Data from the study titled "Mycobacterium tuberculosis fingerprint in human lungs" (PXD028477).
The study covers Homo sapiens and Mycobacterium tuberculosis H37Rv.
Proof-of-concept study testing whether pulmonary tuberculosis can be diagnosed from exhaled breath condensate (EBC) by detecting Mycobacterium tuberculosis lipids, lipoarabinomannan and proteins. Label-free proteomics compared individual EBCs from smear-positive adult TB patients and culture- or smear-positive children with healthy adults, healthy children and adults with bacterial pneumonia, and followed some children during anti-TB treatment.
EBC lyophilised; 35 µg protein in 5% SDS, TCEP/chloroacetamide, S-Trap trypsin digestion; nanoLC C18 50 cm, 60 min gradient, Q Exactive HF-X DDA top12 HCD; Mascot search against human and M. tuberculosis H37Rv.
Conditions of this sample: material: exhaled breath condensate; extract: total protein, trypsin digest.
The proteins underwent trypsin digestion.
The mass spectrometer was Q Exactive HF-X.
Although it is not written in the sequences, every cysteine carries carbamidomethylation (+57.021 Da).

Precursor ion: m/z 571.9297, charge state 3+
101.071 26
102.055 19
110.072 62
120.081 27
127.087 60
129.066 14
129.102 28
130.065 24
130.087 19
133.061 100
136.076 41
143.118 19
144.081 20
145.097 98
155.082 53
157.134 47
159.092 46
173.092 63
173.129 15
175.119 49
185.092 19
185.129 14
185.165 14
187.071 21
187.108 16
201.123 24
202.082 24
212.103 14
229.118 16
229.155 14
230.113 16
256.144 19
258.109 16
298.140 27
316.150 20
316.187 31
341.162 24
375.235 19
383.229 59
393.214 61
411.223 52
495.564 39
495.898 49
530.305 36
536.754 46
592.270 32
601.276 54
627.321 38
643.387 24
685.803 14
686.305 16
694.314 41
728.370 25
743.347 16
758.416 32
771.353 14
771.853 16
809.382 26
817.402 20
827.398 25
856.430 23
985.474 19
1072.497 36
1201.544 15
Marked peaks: Imm-Q 101.071, Imm-E 102.055, Imm-H 110.072, a2+ 145.097, b2-H2O+ 155.082, Imm-W 159.092, b2+ 173.092, y1+ 175.119, b3-H2O+ 212.103, b3+ 230.113, int. DSL-H2O 298.140, int. DSL 316.150, int. GPW 341.162, y3+ 375.235, y12+++ 495.564, y12+++ M+1 495.898, y9++ 536.754, y10-H2O++ 592.270, y10++ 601.276, y5+ 627.321, y11-NH3++ 685.803, y11-NH3++ M+1 686.305, y11++ 694.314, y6+ 728.370, y13++ 771.353, y13++ M+1 771.853, y7+ 856.430, y8+ 985.474, y9+ 1072.497, y10+ 1201.544
Putative peptide: TAGPWESEQTHDSLR
Conf.: 90%
Also possible: none close
Modified residues: none
Mass error: -4.8 ppm
Measured neutral mass: 1712.767 Da
Stretches of unproven order: T1-A2, H11-D12, S13-L14